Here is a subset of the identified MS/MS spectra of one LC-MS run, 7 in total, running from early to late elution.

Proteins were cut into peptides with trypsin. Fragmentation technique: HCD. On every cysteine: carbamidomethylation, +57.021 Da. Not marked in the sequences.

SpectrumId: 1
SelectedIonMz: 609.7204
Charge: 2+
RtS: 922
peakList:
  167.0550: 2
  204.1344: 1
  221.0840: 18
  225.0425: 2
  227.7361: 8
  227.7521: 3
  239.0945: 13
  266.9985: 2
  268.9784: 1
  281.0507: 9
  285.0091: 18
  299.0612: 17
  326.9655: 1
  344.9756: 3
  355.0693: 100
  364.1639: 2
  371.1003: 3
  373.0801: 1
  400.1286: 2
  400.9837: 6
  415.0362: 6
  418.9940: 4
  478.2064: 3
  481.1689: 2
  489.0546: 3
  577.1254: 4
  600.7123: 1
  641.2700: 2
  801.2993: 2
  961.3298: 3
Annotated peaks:
* 204.1344 = y2
* 364.1639 = y3
* 478.2064 = y4
* 641.2700 = y5
* 801.2993 = y6
* 961.3298 = y7
* 481.1689 = y7²⁺
* 400.1286 = b3-H2O
* 600.7123 = parent-H2O²⁺
Best hit: EQCCYNCGK
Match confidence: probable, 90%
Matched intensity: 8%
Observed mass: 1217.426 Da

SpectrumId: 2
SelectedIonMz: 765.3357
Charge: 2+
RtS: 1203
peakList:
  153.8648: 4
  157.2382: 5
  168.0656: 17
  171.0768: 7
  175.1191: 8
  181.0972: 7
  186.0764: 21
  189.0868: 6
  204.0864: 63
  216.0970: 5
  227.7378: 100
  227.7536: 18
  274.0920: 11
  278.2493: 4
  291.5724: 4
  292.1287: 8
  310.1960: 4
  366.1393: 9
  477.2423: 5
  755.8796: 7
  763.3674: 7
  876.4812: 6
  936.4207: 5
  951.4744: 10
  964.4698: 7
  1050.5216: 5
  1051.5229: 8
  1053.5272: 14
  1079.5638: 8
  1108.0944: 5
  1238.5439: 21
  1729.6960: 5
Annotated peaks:
* 175.1191 = y1
* 477.2423 = y4
* 936.4207 = y9
* 1238.5439 = y12
* 292.1287 = b2
Best hit: YQSSQGDMGVSQSR
Match confidence: probable, 90%
Matched intensity: 11%
Observed mass: 1528.657 Da

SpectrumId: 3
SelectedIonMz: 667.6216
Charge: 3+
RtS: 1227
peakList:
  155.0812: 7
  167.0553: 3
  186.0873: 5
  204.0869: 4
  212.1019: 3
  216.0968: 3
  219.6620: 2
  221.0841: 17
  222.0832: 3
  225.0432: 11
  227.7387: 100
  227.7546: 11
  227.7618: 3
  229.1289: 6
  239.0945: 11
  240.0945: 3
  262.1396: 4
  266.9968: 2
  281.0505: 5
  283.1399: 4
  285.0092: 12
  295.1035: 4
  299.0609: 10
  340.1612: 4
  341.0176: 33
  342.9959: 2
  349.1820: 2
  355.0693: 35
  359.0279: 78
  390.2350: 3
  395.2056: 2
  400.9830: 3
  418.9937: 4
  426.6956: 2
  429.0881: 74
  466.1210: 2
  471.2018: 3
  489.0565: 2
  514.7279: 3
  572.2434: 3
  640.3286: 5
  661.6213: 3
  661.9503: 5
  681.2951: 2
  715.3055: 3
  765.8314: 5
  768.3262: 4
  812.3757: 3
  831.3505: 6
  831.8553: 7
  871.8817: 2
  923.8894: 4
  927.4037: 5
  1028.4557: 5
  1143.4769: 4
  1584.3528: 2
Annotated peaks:
* 262.1396 = y2
* 390.2350 = y3
* 640.3286 = y5
* 812.3757 = y7
* 927.4037 = y8
* 1028.4557 = y9
* 514.7279 = y9²⁺
* 1143.4769 = y10
* 715.3055 = y13²⁺
* 765.8314 = y14²⁺
* 831.3505 = y15²⁺
* 923.8894 = y17²⁺
* 155.0812 = b2
* 212.1019 = b3
* 340.1612 = b4
* 471.2018 = b5
* 572.2434 = b6
* 661.6213 = parent-H2O³⁺
* 661.9503 = parent-NH3³⁺
* 831.8553 = y15²⁺ M+1
Best hit: GPGQMTTNADTDGDSYKDK
Match confidence: probable, 90%
Matched intensity: 15%
Observed mass: 1999.843 Da

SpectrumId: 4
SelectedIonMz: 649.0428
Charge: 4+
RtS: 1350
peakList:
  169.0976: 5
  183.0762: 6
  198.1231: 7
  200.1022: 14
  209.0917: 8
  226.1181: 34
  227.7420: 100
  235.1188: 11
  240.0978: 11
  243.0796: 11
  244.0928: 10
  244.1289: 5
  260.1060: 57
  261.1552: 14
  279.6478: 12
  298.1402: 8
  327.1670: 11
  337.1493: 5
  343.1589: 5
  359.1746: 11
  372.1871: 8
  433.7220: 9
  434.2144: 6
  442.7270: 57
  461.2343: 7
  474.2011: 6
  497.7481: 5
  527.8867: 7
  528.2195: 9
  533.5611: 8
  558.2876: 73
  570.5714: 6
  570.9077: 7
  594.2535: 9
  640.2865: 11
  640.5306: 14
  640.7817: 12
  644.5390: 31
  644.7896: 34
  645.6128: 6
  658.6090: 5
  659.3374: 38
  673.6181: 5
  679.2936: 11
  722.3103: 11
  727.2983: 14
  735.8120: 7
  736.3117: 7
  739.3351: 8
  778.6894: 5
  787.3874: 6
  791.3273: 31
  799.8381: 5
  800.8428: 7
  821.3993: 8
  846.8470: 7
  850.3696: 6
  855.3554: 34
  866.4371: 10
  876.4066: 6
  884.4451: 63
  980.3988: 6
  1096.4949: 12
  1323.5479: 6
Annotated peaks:
* 261.1552 = y2
* 461.2343 = y4
* 558.2876 = y5
* 279.6478 = y5²⁺
* 659.3374 = y6
* 787.3874 = y7
* 884.4451 = y8
* 442.7270 = y8²⁺
* 778.6894 = y20³⁺
* 260.1060 = b2
* 359.1746 = b3
* 474.2011 = b4
* 727.2983 = b12²⁺
* 791.3273 = b13²⁺
* 855.3554 = b14²⁺
* 244.1289 = y2-NH3
* 372.1871 = y3-H2O
* 866.4371 = y8-H2O
* 433.7220 = y8-H2O²⁺
* 434.2144 = y8-NH3²⁺
* 497.7481 = y9-H2O²⁺
* 243.0796 = b2-NH3
* 846.8470 = b14-NH3²⁺
* 644.5390 = parent-H2O⁴⁺
* 644.7896 = parent-NH3⁴⁺
* 169.0976 = int PA
* 198.1231 = int QP-CO
* 226.1181 = int QP
* 235.1188 = int PH
* 244.0928 = int DQ
* 298.1402 = int PAE
* 327.1670 = int PQT
* 343.1589 = int QVD
* 594.2535 = int PHTEE
* 722.3103 = int PHTEEQ
Best hit: MQVDQEEPHTEEQQPQTPAENK
Match confidence: secure, 99%
Matched intensity: 67%
Observed mass: 2592.142 Da

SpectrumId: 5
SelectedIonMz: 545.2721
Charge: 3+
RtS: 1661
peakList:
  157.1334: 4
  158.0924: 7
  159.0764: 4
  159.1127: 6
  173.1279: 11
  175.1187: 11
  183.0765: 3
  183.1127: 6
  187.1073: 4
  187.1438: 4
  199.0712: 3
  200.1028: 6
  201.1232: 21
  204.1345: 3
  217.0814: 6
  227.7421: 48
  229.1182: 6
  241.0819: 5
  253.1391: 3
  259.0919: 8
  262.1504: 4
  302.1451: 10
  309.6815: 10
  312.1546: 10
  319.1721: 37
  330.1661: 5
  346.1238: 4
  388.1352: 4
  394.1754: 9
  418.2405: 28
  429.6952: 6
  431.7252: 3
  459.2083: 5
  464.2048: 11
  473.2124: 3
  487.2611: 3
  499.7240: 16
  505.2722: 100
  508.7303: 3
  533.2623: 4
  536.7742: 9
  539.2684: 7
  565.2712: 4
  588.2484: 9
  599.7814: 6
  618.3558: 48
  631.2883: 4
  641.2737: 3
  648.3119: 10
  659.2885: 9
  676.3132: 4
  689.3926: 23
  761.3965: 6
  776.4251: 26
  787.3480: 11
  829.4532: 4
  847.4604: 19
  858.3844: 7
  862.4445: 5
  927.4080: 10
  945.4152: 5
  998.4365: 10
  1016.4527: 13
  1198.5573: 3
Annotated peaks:
* 175.1187 = y1
* 262.1504 = y2
* 319.1721 = y3
* 418.2405 = y4
* 505.2722 = y5
* 253.1391 = y5²⁺
* 618.3558 = y6
* 309.6815 = y6²⁺
* 689.3926 = y7
* 776.4251 = y8
* 847.4604 = y9
* 201.1232 = b2
* 330.1661 = b3
* 459.2083 = b4
* 588.2484 = b5
* 659.2885 = b6
* 787.3480 = b7
* 858.3844 = b8
* 945.4152 = b9
* 1016.4527 = b10
* 158.0924 = y1-NH3
* 302.1451 = y3-NH3
* 487.2611 = y5-H2O
* 829.4532 = y9-H2O
* 183.1127 = b2-H2O
* 312.1546 = b3-H2O
* 641.2737 = b6-H2O
* 927.4080 = b9-H2O
* 998.4365 = b10-H2O
* 1198.5573 = b12-H2O
* 173.1279 = a2
* 631.2883 = a6
* 539.2684 = parent-H2O³⁺
* 159.0764 = int AS
* 159.1127 = int SV-CO
* 187.1073 = int SV
* 199.0712 = int SE-H2O
* 200.1028 = int AQ
* 217.0814 = int SE
* 241.0819 = int EE-H2O
* 259.0919 = int EE
* 346.1238 = int SEE
* 388.1352 = int EEE
Best hit: LSEEEAQASAISVGSR
Match confidence: secure, 99%
Matched intensity: 76%
Observed mass: 1632.794 Da

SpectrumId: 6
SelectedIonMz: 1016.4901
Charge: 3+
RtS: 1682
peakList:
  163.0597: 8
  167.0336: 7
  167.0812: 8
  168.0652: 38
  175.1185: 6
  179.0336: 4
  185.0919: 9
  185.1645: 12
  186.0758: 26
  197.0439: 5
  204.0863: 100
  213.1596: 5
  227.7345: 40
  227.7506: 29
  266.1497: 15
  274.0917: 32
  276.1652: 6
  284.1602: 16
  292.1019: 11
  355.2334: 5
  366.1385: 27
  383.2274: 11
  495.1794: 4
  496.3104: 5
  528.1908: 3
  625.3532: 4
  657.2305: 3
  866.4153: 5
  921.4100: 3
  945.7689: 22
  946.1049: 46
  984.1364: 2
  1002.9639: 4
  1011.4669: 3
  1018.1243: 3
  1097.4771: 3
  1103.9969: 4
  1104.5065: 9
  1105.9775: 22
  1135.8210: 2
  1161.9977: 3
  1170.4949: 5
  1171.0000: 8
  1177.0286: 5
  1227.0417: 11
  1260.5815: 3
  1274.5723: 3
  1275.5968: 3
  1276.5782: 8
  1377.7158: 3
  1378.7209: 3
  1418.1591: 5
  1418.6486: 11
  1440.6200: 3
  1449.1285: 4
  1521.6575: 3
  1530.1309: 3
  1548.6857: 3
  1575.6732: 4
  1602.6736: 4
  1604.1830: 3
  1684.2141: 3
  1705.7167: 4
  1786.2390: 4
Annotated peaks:
* 175.1185 = y1
* 276.1652 = y2
* 866.4153 = y8
* 1260.5815 = y11
* 1575.6732 = y14
* 921.4100 = y16²⁺
* 1105.9775 = y20²⁺
* 1170.4949 = y21²⁺
* 1227.0417 = y22²⁺
* 1276.5782 = y23²⁺
* 1418.1591 = y26²⁺
* 945.7689 = y26³⁺
* 213.1596 = b2
* 496.3104 = b5
* 1097.4771 = y20-NH3²⁺
* 1161.9977 = y21-NH3²⁺
* 185.1645 = a2
* 946.1049 = y26³⁺ M+1
* 1171.0000 = y21²⁺ M+1
* 1418.6486 = y26²⁺ M+1
Best hit: VIPSVVIEPASNHEGEEHQETTTGTETR
Match confidence: probable, 90%
Matched intensity: 28%
Observed mass: 3046.448 Da

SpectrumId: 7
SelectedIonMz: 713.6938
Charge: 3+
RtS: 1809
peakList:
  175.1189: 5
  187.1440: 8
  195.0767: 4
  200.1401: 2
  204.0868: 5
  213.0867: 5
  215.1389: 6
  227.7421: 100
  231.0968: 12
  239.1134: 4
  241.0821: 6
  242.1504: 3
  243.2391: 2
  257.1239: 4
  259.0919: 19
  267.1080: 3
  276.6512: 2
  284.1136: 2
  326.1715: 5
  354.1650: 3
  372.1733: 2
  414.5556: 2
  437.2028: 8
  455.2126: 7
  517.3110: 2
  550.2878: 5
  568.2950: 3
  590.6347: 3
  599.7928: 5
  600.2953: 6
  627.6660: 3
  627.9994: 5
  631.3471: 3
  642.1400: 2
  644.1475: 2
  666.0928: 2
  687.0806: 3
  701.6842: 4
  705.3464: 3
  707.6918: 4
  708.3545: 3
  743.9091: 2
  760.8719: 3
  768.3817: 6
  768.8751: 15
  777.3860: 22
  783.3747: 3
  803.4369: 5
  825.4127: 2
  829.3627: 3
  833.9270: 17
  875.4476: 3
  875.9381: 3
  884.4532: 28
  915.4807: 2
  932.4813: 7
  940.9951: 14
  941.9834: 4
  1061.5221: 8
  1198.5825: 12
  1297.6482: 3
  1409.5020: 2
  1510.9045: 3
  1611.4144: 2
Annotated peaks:
* 175.1189 = y1
* 517.3110 = y4
* 631.3471 = y5
* 803.4369 = y7
* 932.4813 = y8
* 1061.5221 = y9
* 1198.5825 = y10
* 599.7928 = y10²⁺
* 1297.6482 = y11
* 777.3860 = y13²⁺
* 833.9270 = y14²⁺
* 884.4532 = y15²⁺
* 940.9951 = y16²⁺
* 627.6660 = y16³⁺
* 259.0919 = b2
* 372.1733 = b3
* 768.3817 = y13-H2O²⁺
* 768.8751 = y13-NH3²⁺
* 875.4476 = y15-H2O²⁺
* 875.9381 = y15-NH3²⁺
* 241.0821 = b2-H2O
* 354.1650 = b3-H2O
* 455.2126 = b4-H2O
* 568.2950 = b5-H2O
* 231.0968 = a2
* 707.6918 = parent-H2O³⁺
* 187.1440 = int IT-CO
* 215.1389 = int IT
* 239.1134 = int HE-CO
* 242.1504 = int IQ
* 257.1239 = int QQ
* 267.1080 = int HE
* 600.2953 = y10²⁺ M+1
* 627.9994 = y16³⁺ M+1
Best hit: EEITIQQVHEETANTIQR
Match confidence: secure, 99%
Matched intensity: 57%
Observed mass: 2138.060 Da